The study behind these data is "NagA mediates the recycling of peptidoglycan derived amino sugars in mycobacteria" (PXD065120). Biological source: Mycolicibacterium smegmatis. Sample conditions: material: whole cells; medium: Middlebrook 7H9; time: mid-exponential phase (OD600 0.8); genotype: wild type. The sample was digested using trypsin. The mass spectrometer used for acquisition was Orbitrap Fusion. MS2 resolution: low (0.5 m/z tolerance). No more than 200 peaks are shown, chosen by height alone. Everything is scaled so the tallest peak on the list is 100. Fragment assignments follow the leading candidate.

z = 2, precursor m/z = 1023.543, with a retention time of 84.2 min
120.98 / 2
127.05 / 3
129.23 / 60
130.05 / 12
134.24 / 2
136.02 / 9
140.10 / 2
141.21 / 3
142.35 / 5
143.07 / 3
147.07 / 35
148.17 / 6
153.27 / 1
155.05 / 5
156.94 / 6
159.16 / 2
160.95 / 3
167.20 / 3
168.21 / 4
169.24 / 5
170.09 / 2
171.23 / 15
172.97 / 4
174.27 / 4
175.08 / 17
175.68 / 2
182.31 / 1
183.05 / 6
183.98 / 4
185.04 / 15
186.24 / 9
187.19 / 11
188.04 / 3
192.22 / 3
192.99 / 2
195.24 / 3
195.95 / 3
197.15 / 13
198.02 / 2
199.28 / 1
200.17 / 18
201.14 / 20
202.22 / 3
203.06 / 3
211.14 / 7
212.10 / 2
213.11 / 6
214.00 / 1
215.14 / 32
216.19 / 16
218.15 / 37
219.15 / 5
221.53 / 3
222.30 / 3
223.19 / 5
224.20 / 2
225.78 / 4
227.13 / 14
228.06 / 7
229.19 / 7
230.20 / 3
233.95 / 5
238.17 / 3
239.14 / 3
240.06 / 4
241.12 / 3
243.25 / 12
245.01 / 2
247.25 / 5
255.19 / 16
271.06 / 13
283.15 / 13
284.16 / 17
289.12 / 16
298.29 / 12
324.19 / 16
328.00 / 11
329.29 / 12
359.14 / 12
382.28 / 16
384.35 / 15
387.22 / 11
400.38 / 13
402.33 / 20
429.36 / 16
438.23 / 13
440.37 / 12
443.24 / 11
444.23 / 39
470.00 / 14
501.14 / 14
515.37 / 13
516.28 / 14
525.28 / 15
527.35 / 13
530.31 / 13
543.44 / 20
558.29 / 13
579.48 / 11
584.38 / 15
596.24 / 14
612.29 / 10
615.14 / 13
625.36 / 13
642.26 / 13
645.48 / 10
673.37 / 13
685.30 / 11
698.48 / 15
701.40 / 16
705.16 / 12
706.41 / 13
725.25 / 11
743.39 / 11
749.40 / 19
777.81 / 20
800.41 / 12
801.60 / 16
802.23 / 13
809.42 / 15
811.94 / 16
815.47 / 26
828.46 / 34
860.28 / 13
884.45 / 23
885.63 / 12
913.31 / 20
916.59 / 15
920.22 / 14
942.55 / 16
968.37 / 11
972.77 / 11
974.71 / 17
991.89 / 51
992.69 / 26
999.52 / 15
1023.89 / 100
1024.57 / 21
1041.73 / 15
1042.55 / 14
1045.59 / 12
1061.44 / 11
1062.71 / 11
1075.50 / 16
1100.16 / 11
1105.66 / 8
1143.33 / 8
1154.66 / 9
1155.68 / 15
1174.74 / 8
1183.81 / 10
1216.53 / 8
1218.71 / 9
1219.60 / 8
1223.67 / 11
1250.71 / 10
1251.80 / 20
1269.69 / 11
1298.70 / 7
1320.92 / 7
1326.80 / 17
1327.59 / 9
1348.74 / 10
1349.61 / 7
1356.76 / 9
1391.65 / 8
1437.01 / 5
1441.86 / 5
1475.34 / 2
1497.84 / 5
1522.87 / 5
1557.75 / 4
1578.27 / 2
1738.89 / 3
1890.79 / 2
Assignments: 147.07: y1 +K, 218.15: y2 +A, 289.12: y3 +A, 402.33: y4 +L, 749.40: y7 +M(ox)AE, 1105.66: y10 +KID, 1218.71: y11 +I, 809.42: y16(2+), 916.59: y18(2+) +LT, 215.14: b2 +VD, 429.36: b4 +LT, 543.44: b6 +GG, 828.46: b9 +LGD, 129.23: y1-H2O, 200.17: y2-H2O, 201.14: y2-NH3, 384.35: y4-H2O, 584.38: y6-H2O, 197.15: b2-H2O, 525.28: b6-H2O, 1497.84: b15-H2O, 187.19: a2, 515.37: a6, 800.41: a9, 1219.60: y11 13C
Ranked matches:
1) VDLTGGLGDIKIDM(ox)AELAAK | almost certain
Modifications: oxidation on M14; Elemental formula: C88H152N22O31S; Calculated monoisotopic mass: 2045.0715 Da; Explained intensity: 24%; Bonds covered: 10 of 19; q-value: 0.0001; From protein: Fatty acid synthase (MSMEI_4637, I7GCU8); Residues: 2392-2411; Protein's organism: Mycolicibacterium smegmatis; Neutral mass: 2045.071 Da